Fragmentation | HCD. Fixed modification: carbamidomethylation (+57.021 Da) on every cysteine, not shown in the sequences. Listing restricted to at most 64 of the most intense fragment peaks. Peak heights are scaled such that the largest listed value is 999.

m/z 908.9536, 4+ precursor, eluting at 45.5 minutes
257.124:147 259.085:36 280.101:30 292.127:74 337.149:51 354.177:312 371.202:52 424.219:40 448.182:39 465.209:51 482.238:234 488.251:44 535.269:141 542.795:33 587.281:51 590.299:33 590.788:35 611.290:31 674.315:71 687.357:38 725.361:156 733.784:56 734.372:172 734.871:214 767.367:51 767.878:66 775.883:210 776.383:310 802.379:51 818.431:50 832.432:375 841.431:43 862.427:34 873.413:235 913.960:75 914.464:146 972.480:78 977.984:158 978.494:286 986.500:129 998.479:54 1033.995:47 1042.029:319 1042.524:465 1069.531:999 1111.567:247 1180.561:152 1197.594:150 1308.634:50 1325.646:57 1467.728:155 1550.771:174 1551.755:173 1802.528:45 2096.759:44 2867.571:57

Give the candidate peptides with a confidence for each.
LEQQQPHHIPTSAPVYQQPQQQPVAQSYGGYK (0.99)

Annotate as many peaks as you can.
257.124  internal-QQ
292.127  internal-YQ
354.177  internal-QQP
424.219  y4
482.238  internal-QQQP
488.251  internal-PVYQ
535.269  y10(2+)
587.281  y5
590.299  y11-18(2+)
590.788  y11-17(2+)
674.315  y6
725.361  b13-18(2+)
734.372  b13(2+)
734.871  b13(2+) 13C
767.367  y14-17(2+)
775.883  y14(2+)
776.383  y14(2+) 13C
802.379  y7
832.432  b15(2+)
873.413  y8
913.960  b16(2+)
914.464  b16(2+) 13C
972.480  y9
977.984  b17(2+)
978.494  b17(2+) 13C
998.479  b8
1042.029  b18(2+)
1042.524  b18(2+) 13C
1069.531  y10
1111.567  b9
1180.561  y11-17
1197.594  y11
1308.634  y12-17
1325.646  y12
1467.728  b13
1550.771  y14

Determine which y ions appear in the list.
y4, y5, y6, y7, y8, y9, y10, y11, y12 and y14.

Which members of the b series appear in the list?
b8, b9, b13, b15, b16, b17 and b18.